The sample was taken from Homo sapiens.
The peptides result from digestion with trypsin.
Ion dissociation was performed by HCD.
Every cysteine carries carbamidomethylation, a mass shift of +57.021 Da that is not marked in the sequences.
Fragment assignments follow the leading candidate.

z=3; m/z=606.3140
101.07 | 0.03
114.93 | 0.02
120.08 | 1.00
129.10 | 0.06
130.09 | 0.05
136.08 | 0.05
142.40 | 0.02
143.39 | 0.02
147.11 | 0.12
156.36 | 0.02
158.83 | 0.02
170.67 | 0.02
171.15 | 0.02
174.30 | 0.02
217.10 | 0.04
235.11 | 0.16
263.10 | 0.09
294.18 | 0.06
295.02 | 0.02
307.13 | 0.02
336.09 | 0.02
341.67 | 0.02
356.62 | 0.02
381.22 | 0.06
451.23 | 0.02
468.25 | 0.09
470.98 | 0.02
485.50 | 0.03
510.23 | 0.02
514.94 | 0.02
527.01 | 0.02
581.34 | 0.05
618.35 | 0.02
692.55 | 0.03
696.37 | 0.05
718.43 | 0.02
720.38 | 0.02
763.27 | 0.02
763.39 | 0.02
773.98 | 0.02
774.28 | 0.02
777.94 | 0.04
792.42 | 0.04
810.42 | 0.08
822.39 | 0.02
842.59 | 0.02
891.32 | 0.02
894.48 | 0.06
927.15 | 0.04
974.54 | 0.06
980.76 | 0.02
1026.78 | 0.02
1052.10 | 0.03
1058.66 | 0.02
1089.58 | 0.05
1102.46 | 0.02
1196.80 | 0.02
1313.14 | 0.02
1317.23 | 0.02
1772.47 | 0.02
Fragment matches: 147.11 -> y1+ | 294.18 -> y2+ | 381.22 -> y3+ | 468.25 -> y4+ | 263.10 -> b2+ | 129.10 -> y1-H2O+ | 130.09 -> y1-NH3+ | 235.11 -> a2+ | 101.07 -> imm Q | 120.08 -> imm F
Candidates, best first:
1) FDFLRSQLNDISSFK	90%
Formula: C83H125N21O25 | Theoretical neutral mass: 1815.9155 Da | Mass error: +2.5 ppm | Protein: DCN1-like protein 5 (DCUN1D5, Q9BTE7) | Location: 125-139 | Precursor neutral mass: 1815.920 Da